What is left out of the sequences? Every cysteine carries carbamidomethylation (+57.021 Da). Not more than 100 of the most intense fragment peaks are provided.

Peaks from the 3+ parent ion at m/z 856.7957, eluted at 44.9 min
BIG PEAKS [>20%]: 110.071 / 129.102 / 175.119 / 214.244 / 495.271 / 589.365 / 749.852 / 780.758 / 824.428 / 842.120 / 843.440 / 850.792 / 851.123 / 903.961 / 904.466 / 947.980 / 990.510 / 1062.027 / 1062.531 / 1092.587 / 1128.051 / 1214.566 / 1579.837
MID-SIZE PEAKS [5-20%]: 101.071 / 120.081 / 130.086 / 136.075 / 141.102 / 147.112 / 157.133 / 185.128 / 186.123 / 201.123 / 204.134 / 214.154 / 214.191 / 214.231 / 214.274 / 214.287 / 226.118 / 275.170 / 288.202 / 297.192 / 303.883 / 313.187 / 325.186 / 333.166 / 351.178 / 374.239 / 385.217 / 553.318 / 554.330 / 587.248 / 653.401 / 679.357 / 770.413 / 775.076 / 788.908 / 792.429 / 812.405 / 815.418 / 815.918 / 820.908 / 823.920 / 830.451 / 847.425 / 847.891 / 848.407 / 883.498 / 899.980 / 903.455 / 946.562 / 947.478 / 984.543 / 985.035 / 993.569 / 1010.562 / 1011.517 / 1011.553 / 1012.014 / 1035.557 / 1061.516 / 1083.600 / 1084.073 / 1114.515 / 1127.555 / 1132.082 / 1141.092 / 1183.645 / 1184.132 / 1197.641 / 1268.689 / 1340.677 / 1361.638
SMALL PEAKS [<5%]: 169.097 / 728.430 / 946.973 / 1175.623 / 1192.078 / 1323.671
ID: LDRNTGLITVQGPVDREDLSTLR - high, 99%
Molecular formula: C108H186N34O38
Calculated mass: 2567.3667 Da
Cleavages seen: 13 of 22
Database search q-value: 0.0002
Precursor neutral mass: 2567.365 Da
Peak labels:
101.071	Q immonium
175.119	y1+
186.123	y3-H2O++
201.123	a2+
288.202	y2+
385.217	b3+
495.271	y8++
589.365	y5+
679.357	y12++
770.413	b7+
780.758	y21+++
815.418	y7-H2O+
843.440	y15++
850.792	prec-H2O+++
851.123	prec-NH3+++
883.498	b8+
899.980	y16++
984.543	b9+
985.035	y18++
990.510	b18++
1035.557	y19++
1084.073	y20-NH3++
1092.587	y20++
1132.082	b21-H2O++
1141.092	b21++
1197.641	b22++
1268.689	b12+
1340.677	y12-NH3+
1579.837	b15+

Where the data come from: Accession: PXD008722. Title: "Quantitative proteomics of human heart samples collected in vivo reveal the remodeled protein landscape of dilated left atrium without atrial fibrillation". This sample is of Homo sapiens origin. Experimental condition: material: right atrium biopsy; clinical group: mitral valve regurgitation; fraction: 4. Digestion of the proteins employed trypsin. Acquisition details: instrument Q Exactive, fragmentation HCD.